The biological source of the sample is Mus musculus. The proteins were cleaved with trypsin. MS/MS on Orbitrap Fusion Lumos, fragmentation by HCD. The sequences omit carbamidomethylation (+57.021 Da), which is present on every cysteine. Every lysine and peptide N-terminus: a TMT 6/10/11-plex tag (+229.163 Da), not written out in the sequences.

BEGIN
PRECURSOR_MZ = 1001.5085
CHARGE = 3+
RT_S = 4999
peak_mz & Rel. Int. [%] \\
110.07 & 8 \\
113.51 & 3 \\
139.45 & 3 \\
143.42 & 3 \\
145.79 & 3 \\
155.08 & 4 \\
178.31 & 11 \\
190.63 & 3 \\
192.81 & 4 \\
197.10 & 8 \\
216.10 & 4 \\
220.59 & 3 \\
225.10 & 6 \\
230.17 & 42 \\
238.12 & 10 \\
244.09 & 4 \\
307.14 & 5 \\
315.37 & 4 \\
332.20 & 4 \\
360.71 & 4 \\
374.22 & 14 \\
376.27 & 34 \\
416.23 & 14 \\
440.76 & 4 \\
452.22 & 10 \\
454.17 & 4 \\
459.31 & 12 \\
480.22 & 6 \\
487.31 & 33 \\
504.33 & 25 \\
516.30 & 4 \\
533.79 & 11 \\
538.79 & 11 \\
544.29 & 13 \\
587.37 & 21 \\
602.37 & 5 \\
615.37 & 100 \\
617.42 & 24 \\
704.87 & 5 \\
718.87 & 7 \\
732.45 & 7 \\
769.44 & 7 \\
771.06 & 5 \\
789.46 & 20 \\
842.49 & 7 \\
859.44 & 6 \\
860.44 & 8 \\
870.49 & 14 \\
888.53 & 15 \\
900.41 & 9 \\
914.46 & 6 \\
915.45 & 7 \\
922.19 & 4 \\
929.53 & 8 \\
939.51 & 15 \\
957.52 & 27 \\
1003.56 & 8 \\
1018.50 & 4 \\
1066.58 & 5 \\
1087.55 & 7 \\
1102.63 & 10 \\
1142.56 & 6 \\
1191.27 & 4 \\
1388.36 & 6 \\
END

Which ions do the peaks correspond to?
376.27 = y(1), 504.33 = y(2), 617.42 = y(3), 732.45 = y(4), 789.46 = y(5), 888.53 = y(6), 1003.56 = y(7), 1102.63 = y(8), 374.22 = b(2), 487.31 = b(3), 615.37 = b(4), 769.44 = b(6), 870.49 = b(7), 957.52 = b(8), 718.87 = b(12)(2+), 939.51 = b(8)-H2O, 538.79 = b(9)-H2O(2+), 459.31 = a(3), 587.37 = a(4), 842.49 = a(7), 929.53 = a(8), 155.08 = int(PG), 197.10 = int(SH-CO), 216.10 = int(NE-CO), 225.10 = int(SH), 244.09 = int(NE), 480.22 = int(HVNE), 110.07 = H immonium, 230.17 = tag ion

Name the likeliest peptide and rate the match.
GSLQPGTSHVNEFDSDVDVGDLQK (99%)

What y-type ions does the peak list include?
y1, y2, y3, y4, y5, y6, y7 and y8.

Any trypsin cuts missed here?
It has none.